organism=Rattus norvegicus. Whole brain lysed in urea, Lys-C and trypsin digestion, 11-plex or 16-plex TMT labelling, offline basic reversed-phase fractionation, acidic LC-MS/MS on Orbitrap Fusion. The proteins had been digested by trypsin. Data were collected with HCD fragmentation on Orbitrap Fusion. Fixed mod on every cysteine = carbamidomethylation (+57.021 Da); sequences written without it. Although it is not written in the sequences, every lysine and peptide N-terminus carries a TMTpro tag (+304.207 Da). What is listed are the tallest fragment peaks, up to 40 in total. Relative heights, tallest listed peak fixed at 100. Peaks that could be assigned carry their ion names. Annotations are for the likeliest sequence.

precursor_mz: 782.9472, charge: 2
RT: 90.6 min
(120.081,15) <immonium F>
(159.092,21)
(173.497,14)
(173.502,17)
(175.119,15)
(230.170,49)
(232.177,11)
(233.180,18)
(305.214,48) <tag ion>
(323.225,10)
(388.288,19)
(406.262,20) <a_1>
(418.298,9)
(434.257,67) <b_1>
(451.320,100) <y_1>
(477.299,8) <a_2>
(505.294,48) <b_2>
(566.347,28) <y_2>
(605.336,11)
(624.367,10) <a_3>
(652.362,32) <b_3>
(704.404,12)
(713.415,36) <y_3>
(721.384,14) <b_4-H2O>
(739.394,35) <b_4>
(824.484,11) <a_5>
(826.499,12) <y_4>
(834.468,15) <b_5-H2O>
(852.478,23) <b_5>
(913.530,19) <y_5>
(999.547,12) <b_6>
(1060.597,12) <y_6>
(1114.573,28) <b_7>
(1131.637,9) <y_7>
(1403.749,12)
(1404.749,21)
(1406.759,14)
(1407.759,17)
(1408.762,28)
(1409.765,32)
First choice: EAFSLFDK
ID confidence: 99%
Modifications: only the fixed ones
Chemical formula: C61[13C]14H115N11[15N]4O20
Intensity explained: 65%
Neutral mass: 1563.880 Da
Residues whose order the peaks leave open: none